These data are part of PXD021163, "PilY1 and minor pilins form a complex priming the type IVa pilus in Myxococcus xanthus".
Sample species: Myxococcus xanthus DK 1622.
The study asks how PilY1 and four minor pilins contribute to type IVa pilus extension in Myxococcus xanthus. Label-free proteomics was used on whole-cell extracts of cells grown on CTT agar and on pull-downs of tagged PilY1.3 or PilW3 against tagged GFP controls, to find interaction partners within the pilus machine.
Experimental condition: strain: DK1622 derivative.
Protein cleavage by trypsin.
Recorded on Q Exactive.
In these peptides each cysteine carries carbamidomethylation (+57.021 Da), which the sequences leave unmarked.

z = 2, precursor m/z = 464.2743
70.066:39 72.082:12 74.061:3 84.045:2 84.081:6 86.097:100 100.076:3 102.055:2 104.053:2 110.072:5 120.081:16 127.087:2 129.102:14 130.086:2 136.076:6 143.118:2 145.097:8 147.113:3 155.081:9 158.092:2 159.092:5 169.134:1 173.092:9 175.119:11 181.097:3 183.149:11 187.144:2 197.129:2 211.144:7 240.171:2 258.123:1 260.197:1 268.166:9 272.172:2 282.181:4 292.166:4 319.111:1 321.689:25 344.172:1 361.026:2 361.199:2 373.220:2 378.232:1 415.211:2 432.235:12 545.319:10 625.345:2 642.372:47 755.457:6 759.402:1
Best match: ATLPLAWR
Probability correct: 0.99
Next best: none found
Calculated monoisotopic mass: 926.5338 Da; Protein match: Aldehyde dehydrogenase (MXAN_6986, Q1CWX3); Residues: 32-39
Annotated peaks: 70.066 is immonium P, 74.061 is immonium T, 86.097 is immonium L/I, 145.097 is a2+, 155.081 is b2-H2O+, 158.092 is y1-NH3+, 159.092 is immonium W, 173.092 is b2+, 175.119 is y1+, 183.149 is internal-LP-CO, 211.144 is internal-LP, 258.123 is internal-AW, 268.166 is b3-H2O+, 282.181 is internal-PLA, 321.689 is y5++, 344.172 is y2-NH3+, 361.199 is y2+, 378.232 is y6++, 415.211 is y3-NH3+, 432.235 is y3+, 545.319 is y4+, 625.345 is y5-NH3+, 642.372 is y5+, 755.457 is y6+